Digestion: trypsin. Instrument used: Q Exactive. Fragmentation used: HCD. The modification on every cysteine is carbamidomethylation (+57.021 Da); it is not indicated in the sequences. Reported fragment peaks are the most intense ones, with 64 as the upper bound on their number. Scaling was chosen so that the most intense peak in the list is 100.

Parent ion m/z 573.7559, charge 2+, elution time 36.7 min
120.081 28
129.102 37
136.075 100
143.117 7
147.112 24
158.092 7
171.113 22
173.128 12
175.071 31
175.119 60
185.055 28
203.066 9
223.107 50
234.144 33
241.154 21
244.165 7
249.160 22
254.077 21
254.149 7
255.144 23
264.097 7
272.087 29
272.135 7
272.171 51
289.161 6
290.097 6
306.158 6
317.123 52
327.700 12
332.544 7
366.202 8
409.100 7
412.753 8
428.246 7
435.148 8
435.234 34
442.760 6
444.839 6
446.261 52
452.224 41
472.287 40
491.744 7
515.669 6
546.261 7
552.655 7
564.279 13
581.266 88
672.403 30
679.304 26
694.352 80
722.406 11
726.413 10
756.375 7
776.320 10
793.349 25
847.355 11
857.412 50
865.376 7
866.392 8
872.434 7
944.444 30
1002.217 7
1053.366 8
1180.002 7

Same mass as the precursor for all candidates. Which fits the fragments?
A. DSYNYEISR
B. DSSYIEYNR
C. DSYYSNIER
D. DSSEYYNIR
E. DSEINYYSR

B = DSSYIEYNR. Matching b and y ions: 3 for A, 9 for B, 3 for C, 5 for D and 3 for E.

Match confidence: near certain, 99%
Ion assignments:
Y immonium	136.08
y4	581.27
y5	694.35
y1	175.12
y6	857.41
y3	452.22
a2	175.07
y7	944.44
b3-H2O	272.09
b2-H2O	185.06
b2	203.07
b4-H2O	435.15
y2-NH3	272.14
y1-NH3	158.09
y2	289.16
b3	290.10